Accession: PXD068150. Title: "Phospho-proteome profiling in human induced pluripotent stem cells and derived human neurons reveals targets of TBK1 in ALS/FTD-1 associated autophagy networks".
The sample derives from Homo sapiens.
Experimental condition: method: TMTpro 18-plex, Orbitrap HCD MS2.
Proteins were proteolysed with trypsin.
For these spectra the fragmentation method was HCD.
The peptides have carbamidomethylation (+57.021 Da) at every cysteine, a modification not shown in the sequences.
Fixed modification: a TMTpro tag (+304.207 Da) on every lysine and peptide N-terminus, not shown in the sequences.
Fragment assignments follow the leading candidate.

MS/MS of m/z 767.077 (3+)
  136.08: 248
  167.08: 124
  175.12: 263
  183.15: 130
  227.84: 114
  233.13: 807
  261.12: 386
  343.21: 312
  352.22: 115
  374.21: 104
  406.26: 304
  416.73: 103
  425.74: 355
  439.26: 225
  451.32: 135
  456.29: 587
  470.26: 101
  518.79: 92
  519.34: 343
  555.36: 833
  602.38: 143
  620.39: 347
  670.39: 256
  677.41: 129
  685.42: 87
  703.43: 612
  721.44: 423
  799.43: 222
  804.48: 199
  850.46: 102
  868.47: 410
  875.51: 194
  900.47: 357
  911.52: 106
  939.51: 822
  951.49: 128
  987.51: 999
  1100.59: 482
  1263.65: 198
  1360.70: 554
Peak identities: 987.51 = y9; 555.36 = y5; 939.51 = b6; 233.13 = PY-CO internal; 703.43 = b4-H2O; 456.29 = y4; 1360.70 = y12; 1100.59 = y10; 721.44 = b4; 868.47 = b5; 261.12 = PY internal; 900.47 = y8; 620.39 = b3; 519.34 = b2; 406.26 = b1; 175.12 = y1; 670.39 = y6; 136.08 = immonium Y; 439.26 = y4-NH3; 799.43 = y7; 804.48 = b5-CH4SO; 1263.65 = y11; 875.51 = b6-CH4SO; 602.38 = b3-H2O; 911.52 = a6; 374.21 = PYL internal; 850.46 = b5-H2O
Match: TLTTM[+15.9949]APYLSTEDVPLAR (prob. 99%)
Mods: oxidation on M5
Formula: C95[13C]7H168N22[15N]2O33S
Theoretical neutral mass: 2298.2102 Da
Share of listed intensity explained: 85%
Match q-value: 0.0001
Protein match: Importin-4 (IPO4, Q8TEX9)
Protein positions: 183-200
Species: Homo sapiens
Measured neutral mass: 2298.209 Da
Residues whose order the peaks leave open: P15-A17